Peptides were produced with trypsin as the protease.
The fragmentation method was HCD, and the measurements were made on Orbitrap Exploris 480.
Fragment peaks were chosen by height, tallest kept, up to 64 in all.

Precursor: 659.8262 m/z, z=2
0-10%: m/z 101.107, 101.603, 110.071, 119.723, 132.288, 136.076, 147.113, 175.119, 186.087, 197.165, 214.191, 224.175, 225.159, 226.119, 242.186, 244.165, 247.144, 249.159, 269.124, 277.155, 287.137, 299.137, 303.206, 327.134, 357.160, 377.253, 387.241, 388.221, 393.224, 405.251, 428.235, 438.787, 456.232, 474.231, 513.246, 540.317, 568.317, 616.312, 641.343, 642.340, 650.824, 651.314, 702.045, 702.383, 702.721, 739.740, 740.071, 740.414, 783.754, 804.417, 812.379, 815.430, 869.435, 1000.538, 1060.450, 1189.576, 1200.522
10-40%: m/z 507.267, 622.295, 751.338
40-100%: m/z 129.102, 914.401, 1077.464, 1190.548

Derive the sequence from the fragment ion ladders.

Precursor: m/z 659.8262; charge: 2+; neutral mass: 1317.638 Da.

y series, C-terminal end first, starting from the mass of water plus a proton (19.018):
y1 175.119: +156.101 = R
y3 393.224: +218.105 = a gap, perhaps A + F
y4 507.267: +114.043 = N
y5 622.295: +115.028 = D
y6 751.338: +129.043 = E
y7 914.401: +163.063 = Y
y8 1077.464: +163.063 = Y
y9 1190.548: +113.084 = L/I
The last y ion falls 128.10 short of MH+, which corresponds to K

b fragments, read from the N-terminus, starting with one proton (1.007):
b2 242.186: +241.179 = a gap, perhaps K + L/I
b3 405.251: +163.065 = Y
b4 568.317: +163.066 = Y
b6 812.379: +244.062 = a gap, perhaps D + E

The steps fix KLYYEDN(218.105 Da)R, where a mass stands for residues that they leave open. Each L may be isoleucine.

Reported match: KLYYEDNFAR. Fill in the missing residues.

- FA: calculated 218.106, observed 218.105
The whole peptide comes to 1317.635 Da, against 1317.638 measured.

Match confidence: 99%
Peak assignments:
101.107 → a1
136.076 → imm Y
175.119 → y1
214.191 → a2
224.175 → b2-H2O
225.159 → b2-NH3
242.186 → b2
249.159 → int. LY-CO
277.155 → int. LY
299.137 → int. YY-CO
327.134 → int. YY
377.253 → a3
387.241 → b3-H2O
388.221 → b3-NH3
393.224 → y3
405.251 → b3
507.267 → y4
540.317 → a4
568.317 → b4
622.295 → y5
650.824 → precursor-H2O 2+
651.314 → precursor-NH3 2+
751.338 → y6
812.379 → b6
914.401 → y7
1077.464 → y8
1190.548 → y9